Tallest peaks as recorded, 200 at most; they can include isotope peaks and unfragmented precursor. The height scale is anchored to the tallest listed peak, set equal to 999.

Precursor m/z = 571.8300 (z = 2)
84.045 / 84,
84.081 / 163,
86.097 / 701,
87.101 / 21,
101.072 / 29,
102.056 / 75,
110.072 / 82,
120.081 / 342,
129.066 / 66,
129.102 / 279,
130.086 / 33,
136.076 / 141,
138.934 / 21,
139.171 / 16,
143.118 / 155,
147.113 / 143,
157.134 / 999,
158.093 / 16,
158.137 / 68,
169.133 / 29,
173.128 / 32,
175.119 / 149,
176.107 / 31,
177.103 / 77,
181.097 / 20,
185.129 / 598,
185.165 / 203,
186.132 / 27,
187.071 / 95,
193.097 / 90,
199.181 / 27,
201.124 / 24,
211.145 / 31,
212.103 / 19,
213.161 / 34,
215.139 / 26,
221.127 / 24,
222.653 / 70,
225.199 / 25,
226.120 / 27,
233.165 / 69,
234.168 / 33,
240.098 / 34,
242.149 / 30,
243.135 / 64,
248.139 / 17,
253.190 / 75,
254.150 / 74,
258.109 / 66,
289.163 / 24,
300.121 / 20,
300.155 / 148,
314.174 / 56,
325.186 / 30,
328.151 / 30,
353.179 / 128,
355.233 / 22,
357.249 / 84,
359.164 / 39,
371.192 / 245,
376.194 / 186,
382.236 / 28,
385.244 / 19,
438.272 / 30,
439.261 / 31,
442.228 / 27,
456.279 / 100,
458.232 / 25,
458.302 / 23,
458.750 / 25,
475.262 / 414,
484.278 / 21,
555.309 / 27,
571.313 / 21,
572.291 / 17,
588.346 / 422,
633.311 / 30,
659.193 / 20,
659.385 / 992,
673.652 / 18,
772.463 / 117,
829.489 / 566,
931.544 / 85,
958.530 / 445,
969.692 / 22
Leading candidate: ALEGIAIVSNR 0.99
Modifications: none | Chemical formula: C49H87N15O16 | Error: -0.1 ppm | Organism: Verticillium dahliae | Order not fixed by the main ion series: A1-L2
Fragment matches: E-18 immonium 84.045 | L/I immonium 86.097 | L/I immonium+i 87.101 | E immonium 102.056 | a2 157.134 | y1-17 158.093 | a2+i 158.137 | y1 175.119 | b2 185.129 | internal-IV-28 185.165 | b2+i 186.132 | internal-EG 187.071 | internal-IV 213.161 | internal-LE-28 215.139 | internal-GIA 242.149 | internal-LE 243.135 | y2 289.163 | internal-LEG 300.155 | b3 314.174 | b4-18 353.179 | internal-GIAI 355.233 | y3-17 359.164 | b4 371.192 | y3 376.194 | a5 456.279 | y4-17 458.232 | y4 475.262 | b5 484.278 | b6 555.309 | y5 588.346 | y6 659.385 | y7 772.463 | y8 829.489 | y9 958.530

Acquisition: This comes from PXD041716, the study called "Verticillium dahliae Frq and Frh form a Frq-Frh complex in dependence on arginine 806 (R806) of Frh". Sample from Verticillium dahliae JR2. The sample: strain: JR2; material: mycelium; medium: simulated xylem medium; time: 2 days; extract: GFP pull-down eluate. Digest: trypsin. Mass spectrometer used: Q Exactive HF. Where isotope peaks gave a fragment's charge, it was converted to its singly charged m/z.